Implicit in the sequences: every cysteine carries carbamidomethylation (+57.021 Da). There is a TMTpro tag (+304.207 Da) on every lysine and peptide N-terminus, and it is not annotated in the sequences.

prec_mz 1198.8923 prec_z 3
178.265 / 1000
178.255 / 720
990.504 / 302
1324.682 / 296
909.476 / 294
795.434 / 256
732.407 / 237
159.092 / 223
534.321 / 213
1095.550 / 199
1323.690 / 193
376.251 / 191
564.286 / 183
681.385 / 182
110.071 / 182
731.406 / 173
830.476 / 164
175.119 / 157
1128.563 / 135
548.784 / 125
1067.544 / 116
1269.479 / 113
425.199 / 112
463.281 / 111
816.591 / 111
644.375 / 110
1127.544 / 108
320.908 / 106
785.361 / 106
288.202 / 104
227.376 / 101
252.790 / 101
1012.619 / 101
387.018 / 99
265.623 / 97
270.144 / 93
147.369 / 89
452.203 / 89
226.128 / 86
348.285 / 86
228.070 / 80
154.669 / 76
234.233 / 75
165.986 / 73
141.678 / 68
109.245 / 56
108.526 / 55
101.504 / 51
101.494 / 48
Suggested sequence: ASAFNNWCENAEEDLSEPVHCVSLNEIR
Probability: 99%
Elemental formula: C146[13C]7H233N41[15N]2O53S2
Calculated monoisotopic mass: 3593.6476 Da
Cleavages seen: 15 of 27
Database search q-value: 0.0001
From protein: Spectrin alpha chain, erythrocytic 1 (Spta1, P08032)
Protein's organism: Mus musculus
Peaks accounted for:
175.119,y(1)
288.202,y(2)
644.375,y(5)
731.406,y(6)
830.476,y(7)
990.504,y(8)
564.286,y(9)^2
1323.690,y(11)
376.251,b(1)
463.281,b(2)
534.321,b(3)
681.385,b(4)
795.434,b(5)
909.476,b(6)
1095.550,b(7)
110.071,Imm-H
159.092,Imm-W
1324.682,y(11) 13C

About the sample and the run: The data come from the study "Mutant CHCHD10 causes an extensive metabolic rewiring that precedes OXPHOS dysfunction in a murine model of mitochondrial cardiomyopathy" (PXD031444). Material from Mus musculus was analysed. The sample: material: heart. Enzyme: trypsin. Measured on Orbitrap Fusion Lumos (HCD).